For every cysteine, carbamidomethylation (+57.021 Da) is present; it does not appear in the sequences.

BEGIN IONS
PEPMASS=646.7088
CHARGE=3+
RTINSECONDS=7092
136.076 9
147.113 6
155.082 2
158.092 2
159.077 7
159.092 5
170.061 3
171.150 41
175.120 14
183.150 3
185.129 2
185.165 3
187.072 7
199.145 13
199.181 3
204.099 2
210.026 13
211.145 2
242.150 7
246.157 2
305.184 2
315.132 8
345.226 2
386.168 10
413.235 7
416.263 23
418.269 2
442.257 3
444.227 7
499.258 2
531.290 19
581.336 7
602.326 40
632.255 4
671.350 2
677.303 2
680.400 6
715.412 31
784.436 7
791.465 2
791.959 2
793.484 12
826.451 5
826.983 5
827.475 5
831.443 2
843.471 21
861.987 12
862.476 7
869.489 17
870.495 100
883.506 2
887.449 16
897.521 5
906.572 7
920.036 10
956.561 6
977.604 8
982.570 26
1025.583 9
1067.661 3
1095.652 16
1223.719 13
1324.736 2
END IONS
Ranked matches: {"VVSANRLELLQIADAVAR": "99%"}
Elemental formula: C84H148N26O26 | Intensity explained: 70% | Bonds covered: 14 of 17 | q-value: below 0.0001
Fragment annotation: 870.495 -> y16^2+ | 171.150 -> a2 | 602.326 -> y6 | 715.412 -> y7 | 982.570 -> b9 | 416.263 -> y4 | 843.471 -> y8 | 531.290 -> y5 | 869.489 -> b8 | 1095.652 -> b10 | 175.120 -> y1 | 199.145 -> b2 | 1223.719 -> b11 | 861.987 -> y16-NH3^2+ | 920.036 -> y17^2+ | 187.072 -> internal AD | 242.150 -> internal LQ | 159.077 -> internal SA | 413.235 -> y8-H2O^2+ | 956.561 -> y9 | 826.983 -> y15^2+ | 826.451 -> y8-NH3 | 1067.661 -> a10 | 791.465 -> y14^2+ | 345.226 -> y3 | 185.129 -> internal IA | 246.157 -> y2 | 158.092 -> y1-NH3

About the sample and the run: The digest was prepared with trypsin. The instrument used was Q Exactive.